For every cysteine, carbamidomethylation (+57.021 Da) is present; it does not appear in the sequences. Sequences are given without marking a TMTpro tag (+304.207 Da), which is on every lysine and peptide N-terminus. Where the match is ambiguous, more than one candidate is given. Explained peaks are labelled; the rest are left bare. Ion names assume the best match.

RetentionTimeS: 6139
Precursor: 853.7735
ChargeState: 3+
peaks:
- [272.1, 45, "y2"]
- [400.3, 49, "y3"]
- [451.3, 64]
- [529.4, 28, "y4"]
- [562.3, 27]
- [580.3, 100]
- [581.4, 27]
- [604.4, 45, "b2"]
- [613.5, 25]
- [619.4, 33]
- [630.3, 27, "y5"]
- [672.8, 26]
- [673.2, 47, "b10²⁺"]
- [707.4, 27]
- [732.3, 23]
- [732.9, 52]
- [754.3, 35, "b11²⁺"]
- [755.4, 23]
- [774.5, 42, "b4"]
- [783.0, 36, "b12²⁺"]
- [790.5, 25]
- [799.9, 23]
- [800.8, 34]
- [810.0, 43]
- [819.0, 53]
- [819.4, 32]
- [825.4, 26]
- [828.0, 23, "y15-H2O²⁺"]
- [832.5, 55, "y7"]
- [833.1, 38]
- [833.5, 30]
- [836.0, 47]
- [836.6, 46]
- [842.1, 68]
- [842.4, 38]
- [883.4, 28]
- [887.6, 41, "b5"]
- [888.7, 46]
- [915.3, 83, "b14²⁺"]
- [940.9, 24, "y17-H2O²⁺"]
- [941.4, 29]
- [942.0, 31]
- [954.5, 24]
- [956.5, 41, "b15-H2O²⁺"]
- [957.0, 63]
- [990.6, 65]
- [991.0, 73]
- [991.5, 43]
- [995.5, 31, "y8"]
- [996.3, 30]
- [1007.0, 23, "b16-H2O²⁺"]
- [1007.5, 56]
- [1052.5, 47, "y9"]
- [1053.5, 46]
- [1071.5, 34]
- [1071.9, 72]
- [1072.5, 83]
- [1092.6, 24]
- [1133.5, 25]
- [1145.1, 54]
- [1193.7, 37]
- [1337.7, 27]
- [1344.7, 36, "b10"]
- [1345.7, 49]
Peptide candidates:
#1 WLGLLGGDLDYGYTTTEQPR [0.99]
Modifications: only the fixed ones
Formula: C110[13C]7H176N26[15N]2O36
Mass error: +0.4 ppm
Protein match: Choline dehydrogenase (KY5_4921, A0A291QE08)
Taxon: Streptomyces formicae

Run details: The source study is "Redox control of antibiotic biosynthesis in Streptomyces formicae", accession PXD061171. Organism: Streptomyces formicae. Recorded for this sample: material: whole-cell biomass; medium: SFM agar; time: 5 days growth. The protein sample was treated with trypsin for digestion. The instrument was Orbitrap Eclipse, and the fragmentation method was CID. Expect fragment mass errors of up to 0.5 m/z.